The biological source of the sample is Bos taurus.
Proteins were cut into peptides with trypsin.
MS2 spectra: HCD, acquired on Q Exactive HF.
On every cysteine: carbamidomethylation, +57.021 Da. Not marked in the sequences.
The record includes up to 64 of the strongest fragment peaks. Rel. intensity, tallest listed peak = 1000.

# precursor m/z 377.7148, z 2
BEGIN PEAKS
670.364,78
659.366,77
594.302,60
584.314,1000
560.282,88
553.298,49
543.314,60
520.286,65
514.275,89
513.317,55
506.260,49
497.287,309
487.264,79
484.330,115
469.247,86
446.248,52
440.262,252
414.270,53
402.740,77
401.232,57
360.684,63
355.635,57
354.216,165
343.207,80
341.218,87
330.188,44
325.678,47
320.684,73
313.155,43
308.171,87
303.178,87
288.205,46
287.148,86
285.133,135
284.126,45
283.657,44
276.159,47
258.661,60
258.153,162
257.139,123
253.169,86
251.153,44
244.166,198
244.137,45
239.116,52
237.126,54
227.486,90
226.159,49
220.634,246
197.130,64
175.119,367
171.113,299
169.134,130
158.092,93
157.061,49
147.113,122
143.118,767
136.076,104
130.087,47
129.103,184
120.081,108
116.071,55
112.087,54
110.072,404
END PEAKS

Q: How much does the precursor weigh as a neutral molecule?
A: That works out to 753.415 Da: (m/z − 1.00728) × 2.

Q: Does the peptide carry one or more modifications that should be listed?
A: No, none to report.

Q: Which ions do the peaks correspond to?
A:
y1 +P	116.071
y3 +AR	343.207
y4 +P	440.262
y4²⁺	220.634
y5 +G	497.287
y6 +S	584.314
b2 +GL	171.113
y6-H2O²⁺	283.657
a2	143.118
immonium R-NH3	112.087

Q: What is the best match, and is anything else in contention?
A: GLSGPARP (98%)

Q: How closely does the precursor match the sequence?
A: The deviation from the calculated m/z of 377.7139 is +2.3 ppm.

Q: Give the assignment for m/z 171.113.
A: Ion b2 is the peak at m/z 171.113: the first 2 residues (GL), charge 1+.

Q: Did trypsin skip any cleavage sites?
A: The peptide contains none.